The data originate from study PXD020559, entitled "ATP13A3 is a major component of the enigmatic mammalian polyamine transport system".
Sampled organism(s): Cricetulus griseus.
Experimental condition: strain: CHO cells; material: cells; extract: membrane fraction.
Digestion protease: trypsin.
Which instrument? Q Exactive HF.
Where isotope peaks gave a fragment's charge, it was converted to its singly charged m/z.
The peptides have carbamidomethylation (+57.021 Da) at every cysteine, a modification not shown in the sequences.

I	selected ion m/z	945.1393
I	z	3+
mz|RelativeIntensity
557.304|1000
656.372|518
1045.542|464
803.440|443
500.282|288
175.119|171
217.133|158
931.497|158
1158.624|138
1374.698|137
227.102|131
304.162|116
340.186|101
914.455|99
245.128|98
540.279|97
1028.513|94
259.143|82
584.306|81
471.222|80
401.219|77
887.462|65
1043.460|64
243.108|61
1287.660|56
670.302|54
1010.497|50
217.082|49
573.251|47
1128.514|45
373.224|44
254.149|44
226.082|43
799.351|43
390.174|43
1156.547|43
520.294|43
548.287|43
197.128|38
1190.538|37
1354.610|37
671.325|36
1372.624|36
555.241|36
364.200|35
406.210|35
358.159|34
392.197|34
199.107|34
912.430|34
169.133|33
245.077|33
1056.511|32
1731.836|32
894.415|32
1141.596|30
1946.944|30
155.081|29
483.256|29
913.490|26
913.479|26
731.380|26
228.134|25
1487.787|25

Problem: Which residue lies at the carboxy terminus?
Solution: The residue is arginine (R).

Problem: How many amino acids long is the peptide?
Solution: 25 residues in total.

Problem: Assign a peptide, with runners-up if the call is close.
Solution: GVFPFPEISQDELSEINQFVGPVER, 0.99

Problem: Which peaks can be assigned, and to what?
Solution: 155.081 = internal GP, 169.133 = internal PV-CO, 175.119 = y1, 197.128 = internal PV, 199.107 = internal PE-CO, 217.082 = internal SE, 217.133 = internal FP-CO, 227.102 = internal PE, 228.134 = internal IN, 243.108 = internal NQ, 245.077 = internal DE, 245.128 = internal FP, 254.149 = internal VGP, 304.162 = b3, 340.186 = internal PEI, 358.159 = internal DEL, 373.224 = a4, 390.174 = internal NQF, 392.197 = internal FPF, 401.219 = b4, 471.222 = internal PFPE, 483.256 = y4-NH3, 500.282 = y4, 520.294 = a5, 540.279 = y5-NH3, 548.287 = b5, 557.304 = y5, 584.306 = internal PFPEI, 656.372 = y6, 670.302 = internal PEISQD, 803.440 = y7, 887.462 = b8, 913.490 = y8-H2O, 931.497 = y8, 1028.513 = y9-NH3, 1045.542 = y9, 1141.596 = y10-NH3, 1158.624 = y10, 1287.660 = y11, 1374.698 = y12, 1487.787 = y13, 1946.944 = y17

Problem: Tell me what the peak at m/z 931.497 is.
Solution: m/z 931.497 represents y8, namely the last 8 residues (QFVGPVER), charge 1+.

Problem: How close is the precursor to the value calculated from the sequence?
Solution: The calculated m/z equals 945.1396; accordingly, the error equals -0.3 ppm.

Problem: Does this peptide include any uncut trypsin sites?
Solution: There are none.